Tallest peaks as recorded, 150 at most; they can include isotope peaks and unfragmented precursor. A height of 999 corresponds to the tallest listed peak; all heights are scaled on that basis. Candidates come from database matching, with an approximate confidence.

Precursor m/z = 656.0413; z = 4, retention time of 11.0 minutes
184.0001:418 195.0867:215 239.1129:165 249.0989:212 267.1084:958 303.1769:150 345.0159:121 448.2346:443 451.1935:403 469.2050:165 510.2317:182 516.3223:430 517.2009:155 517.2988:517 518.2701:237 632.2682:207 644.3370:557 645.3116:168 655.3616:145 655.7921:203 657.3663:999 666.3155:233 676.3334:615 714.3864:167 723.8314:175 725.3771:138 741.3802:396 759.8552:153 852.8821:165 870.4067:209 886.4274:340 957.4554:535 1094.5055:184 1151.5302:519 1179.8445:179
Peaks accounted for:
internal GH 195.0867
a2 239.1129
b2-H2O 249.0989
b2 267.1084
y2 303.1769
b4-H2O 451.1935
b4 469.2050
b5 632.2682
y6 676.3334
y14(2+) 723.8314
y8 870.4067
y9 957.4554
y10 1094.5055
y11 1151.5302
ID: HETTYGQTGEATGHGHSGHGQSTQR
Probability: 90%
Modifications: none | Formula: C105H157N39O41 | Error: -1.5 ppm | Share of listed intensity explained: 43% | From protein: Filaggrin-2 (FLG2, Q5D862) | Measured neutral mass: 2620.136 Da

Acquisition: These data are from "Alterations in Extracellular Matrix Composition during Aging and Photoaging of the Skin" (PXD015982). Species of origin: Homo sapiens. Experimental condition: material: skin, forearm (sun-exposed). The digest was prepared with trypsin. These spectra were measured on LTQ Orbitrap Velos.